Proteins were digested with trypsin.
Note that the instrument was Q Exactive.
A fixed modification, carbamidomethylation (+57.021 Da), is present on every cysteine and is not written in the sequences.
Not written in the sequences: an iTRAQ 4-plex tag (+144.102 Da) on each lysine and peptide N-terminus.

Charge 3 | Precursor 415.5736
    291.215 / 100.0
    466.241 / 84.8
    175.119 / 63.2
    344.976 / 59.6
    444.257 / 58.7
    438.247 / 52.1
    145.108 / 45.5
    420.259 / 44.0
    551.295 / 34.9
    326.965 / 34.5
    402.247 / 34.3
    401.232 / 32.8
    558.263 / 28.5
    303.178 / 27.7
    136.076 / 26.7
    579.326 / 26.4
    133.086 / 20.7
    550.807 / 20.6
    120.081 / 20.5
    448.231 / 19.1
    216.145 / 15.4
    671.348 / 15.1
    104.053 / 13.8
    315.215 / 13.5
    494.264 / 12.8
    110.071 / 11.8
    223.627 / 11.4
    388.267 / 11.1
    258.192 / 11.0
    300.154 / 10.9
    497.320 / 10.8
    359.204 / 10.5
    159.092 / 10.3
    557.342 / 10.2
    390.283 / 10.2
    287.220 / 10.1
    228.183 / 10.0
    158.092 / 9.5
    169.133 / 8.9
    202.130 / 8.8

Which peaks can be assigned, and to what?
y1+ +R (175.119) | y3++ +RD (223.627) | y6++ +LIE (401.232) | y8++ +AD (494.264) | b1+ +L (258.192) | b3+ +AD (444.257) | b4+ +L (557.342) | y1-NH3+ (158.092) | y4-NH3+ (558.263) | y5-NH3+ (671.348) | int ADL (300.154) | tag ion (145.108)

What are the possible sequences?
LADLIERDR (99%)

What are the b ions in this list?
b1, b3 and b4.

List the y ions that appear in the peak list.
y1, y3, y6 and y8.

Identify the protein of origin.
Aldehyde dehydrogenase, mitochondrial (Aldh2, P47738), residues 110 to 118.

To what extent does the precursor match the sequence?
The computed m/z is 415.5742; the error is therefore -1.3 ppm.